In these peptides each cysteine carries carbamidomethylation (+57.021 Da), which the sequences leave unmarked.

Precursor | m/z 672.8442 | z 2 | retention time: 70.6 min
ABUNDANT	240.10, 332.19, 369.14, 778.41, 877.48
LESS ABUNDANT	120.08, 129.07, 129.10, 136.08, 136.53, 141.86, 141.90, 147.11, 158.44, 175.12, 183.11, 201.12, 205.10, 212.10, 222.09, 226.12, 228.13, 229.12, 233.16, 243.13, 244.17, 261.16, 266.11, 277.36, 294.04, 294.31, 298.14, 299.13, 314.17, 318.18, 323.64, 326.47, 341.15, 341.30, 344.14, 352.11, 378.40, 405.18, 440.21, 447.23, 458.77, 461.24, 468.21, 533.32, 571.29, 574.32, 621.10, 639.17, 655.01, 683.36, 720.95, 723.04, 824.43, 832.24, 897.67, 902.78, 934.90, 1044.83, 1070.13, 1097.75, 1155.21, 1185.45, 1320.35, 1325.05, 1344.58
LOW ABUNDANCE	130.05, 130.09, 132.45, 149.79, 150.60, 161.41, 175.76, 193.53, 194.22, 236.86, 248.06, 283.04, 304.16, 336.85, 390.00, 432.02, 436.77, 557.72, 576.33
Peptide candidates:
1) (pyro)-QQEVVGFLEANK (prob. 0.99)
PTMs: cyclisation to pyroglutamate on the N-terminus; Matched intensity: 59%; Backbone bonds with an ion: 9 of 11; Source protein: SH3 domain-binding glutamic acid-rich protein (SH3BGR, P55822); Position in protein: 83-94; Species: Homo sapiens; Neutral mass: 1343.674 Da; Order taken from the database: Q1-Q2, G6-F7
Annotation: {"120.08": "immonium F", "129.10": "y1-H2O", "130.09": "y1-NH3", "147.11": "y1", "201.12": "int. EV-CO", "205.10": "int. GF", "212.10": "a2", "222.09": "b2-H2O", "229.12": "int. EV", "240.10": "b2", "243.13": "int. LE", "261.16": "y2", "304.16": "int. VGF", "314.17": "int. LEA", "318.18": "int. GFL", "332.19": "y3", "341.15": "a3", "352.11": "b3-NH3", "369.14": "b3", "440.21": "a4", "447.23": "int. GFLE", "461.24": "y4", "468.21": "b4", "574.32": "y5", "778.41": "y7", "877.48": "y8"}

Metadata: The biological source of the sample is Homo sapiens. Conditions of this sample: clinical group: histologically normal; time: adult; material: heart; extract: basic reversed-phase peptide fractionation; method: basic reversed-phase fractionation, LTQ Orbitrap Elite; fraction: 02. Proteolysis was carried out with trypsin. The method of fragmentation was HCD.